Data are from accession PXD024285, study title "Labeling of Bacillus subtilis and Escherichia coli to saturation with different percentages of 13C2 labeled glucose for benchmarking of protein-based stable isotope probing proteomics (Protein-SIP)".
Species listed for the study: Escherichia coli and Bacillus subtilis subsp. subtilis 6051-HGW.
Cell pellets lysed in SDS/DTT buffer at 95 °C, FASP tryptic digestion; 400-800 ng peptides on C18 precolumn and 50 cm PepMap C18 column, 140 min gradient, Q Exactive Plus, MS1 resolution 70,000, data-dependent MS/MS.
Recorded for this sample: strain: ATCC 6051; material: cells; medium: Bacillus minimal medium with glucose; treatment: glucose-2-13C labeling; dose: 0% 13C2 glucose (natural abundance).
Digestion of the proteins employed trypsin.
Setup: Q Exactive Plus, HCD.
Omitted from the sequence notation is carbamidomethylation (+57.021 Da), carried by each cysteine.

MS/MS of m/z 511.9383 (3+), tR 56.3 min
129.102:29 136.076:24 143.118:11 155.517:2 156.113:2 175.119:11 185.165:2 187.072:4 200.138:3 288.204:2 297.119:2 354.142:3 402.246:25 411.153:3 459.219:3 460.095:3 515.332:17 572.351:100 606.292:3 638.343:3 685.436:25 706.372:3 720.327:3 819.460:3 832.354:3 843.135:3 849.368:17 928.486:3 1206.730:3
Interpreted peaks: 175.12: y1 +R | 288.20: y2 +I | 402.25: y3 +N | 515.33: y4 +I | 572.35: y5 +G | 685.44: y6 +L | 606.29: b5 | 720.33: b7 +GG | 849.37: b8 +E | 832.35: b8-NH3 | 187.07: int(EG) | 136.08: imm(Y)
Ranking: {"YKEGQGGELGINIR": 0.98}
Molecular formula: C66H108N20O22; Matched intensity: 74%; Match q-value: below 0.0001; Measured neutral mass: 1532.793 Da